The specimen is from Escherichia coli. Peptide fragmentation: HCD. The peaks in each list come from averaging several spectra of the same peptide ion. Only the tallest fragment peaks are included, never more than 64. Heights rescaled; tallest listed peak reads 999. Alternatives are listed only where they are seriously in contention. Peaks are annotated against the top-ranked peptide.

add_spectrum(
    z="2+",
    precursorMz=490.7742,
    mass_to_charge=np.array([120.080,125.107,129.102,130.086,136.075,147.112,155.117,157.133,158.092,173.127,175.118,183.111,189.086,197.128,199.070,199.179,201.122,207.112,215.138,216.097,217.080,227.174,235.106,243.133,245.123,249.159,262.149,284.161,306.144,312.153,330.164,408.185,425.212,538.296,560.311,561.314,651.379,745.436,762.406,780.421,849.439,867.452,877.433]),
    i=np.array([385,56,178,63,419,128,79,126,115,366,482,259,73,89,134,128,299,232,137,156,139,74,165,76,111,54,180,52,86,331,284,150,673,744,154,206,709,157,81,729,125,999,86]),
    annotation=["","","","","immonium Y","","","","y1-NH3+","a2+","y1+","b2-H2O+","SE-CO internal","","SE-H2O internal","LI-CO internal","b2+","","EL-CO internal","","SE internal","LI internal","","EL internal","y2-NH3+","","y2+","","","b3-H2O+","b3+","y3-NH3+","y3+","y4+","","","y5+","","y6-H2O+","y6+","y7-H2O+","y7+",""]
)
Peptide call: LSELIYSR
Est. probability: 99%
Modifications: none; Matched intensity: 76%; Bond coverage: 7 of 7; From protein: Methionine--tRNA ligase (metG, P00959); Organism: Escherichia coli; Stretches of unproven order: none